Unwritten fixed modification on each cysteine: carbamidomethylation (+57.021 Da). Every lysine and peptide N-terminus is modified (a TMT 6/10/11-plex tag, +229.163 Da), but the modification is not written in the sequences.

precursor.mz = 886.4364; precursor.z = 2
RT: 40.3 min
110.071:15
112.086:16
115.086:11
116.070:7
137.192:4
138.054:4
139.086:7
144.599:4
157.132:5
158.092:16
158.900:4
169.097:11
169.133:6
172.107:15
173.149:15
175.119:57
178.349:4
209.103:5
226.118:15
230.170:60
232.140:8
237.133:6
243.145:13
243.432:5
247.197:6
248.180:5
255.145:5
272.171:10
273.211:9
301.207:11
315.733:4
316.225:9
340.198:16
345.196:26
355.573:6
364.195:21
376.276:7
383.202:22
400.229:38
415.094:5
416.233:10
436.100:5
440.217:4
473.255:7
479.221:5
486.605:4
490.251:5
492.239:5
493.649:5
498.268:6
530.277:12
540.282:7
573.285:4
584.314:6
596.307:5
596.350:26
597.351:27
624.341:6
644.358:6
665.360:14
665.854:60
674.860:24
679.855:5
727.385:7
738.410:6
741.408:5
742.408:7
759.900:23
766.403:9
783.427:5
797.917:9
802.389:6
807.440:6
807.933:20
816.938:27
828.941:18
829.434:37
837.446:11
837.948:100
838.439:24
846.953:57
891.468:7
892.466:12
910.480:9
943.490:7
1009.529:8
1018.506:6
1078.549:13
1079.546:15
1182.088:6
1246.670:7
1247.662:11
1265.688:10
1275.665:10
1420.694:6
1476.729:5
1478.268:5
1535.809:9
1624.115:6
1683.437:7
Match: DAGGPRPES[Phospho]PVPAGR
Est. probability: 99%
Modifications: phosphorylation on S9
Chemical formula: C69[13C]4H120N22[15N]O26P
Calculated mass: 1770.8617 Da
Mass error: -1.9 ppm
Share of listed intensity explained: 29%
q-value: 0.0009
Protein: Phosphatidylserine synthase 2 (PTDSS2, Q9BVG9)
Protein positions: 8-22
Observed mass: 1770.858 Da
Residues whose order the peaks leave open: P5-R6, P7-E8, P10-V11, P12-A13
Peak labels: Imm-R-NH3 112.086, y_1-NH3 158.092, y_1 175.119, internal-PAG 226.118, intact tag 230.170, y_2 232.140, b_1 345.196, y_4-NH3 383.202, y_4 400.229, b_2 416.233, b_3 473.255, b_4 530.277, y_6 596.350, b_6-NH3 766.403, b_6 783.427, parent-H3PO4++ 837.446, y_9-H3PO4 891.468, b_8 1009.529, b_9-H3PO4 1078.549, b_9-H3PO4 M+1 1079.546

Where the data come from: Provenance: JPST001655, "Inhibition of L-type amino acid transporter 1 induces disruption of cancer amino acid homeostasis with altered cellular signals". Material from Homo sapiens was analysed. Sample details: material: biliary tract cancer cells; strain: KKU-100; time: 15 min; extract: Fe(III)-IMAC phosphopeptide enrichment. Protease: trypsin. The mass spectrometer used for acquisition was Q Exactive.